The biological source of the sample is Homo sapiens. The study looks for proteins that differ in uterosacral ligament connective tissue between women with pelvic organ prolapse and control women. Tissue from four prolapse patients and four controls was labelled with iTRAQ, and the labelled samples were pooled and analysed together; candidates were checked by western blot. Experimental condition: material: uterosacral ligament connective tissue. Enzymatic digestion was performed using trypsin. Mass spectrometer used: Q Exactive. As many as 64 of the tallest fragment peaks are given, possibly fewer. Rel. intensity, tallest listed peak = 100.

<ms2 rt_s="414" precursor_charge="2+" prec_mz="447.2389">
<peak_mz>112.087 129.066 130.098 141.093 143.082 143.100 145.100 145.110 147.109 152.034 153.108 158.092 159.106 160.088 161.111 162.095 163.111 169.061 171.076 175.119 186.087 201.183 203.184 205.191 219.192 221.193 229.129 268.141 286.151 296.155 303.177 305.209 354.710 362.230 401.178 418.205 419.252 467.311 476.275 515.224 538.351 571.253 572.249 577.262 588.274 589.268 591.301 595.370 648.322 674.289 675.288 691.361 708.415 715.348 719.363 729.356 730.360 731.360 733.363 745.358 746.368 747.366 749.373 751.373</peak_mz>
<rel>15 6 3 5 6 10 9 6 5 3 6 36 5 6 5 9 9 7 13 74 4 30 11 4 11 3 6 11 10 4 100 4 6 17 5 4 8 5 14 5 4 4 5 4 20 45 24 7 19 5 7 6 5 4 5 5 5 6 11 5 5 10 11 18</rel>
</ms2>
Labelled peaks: y1 +R at 175.119 | y3 +GA at 303.177 | y4 +D at 418.205 | b1 +(itraq8)-G at 362.230 | b2 +G at 419.252 | b3 +G at 476.275 | b4 +D at 591.301 | b5 +G at 648.322 | b6 +A at 719.363 | y1-NH3 at 158.092 | y2-NH3 at 229.129 | y3-NH3 at 286.151 | y4-NH3 at 401.178 | y6-NH3 at 515.224 | a6 at 691.361 | internal GA at 129.066 | imm(R-NH3) at 112.087 | tag ion at 305.209
Sequence: (itraq8)-GGGDGAR, very high
Modified residues: an iTRAQ 8-plex tag on the N-terminus
Molecular formula: C28[13C]7H60N13[15N]O13
Precursor mass error: -4.1 ppm
Observed mass: 892.463 Da
Specificity: one end was not made by the enzyme
Order not fixed by the main ion series: none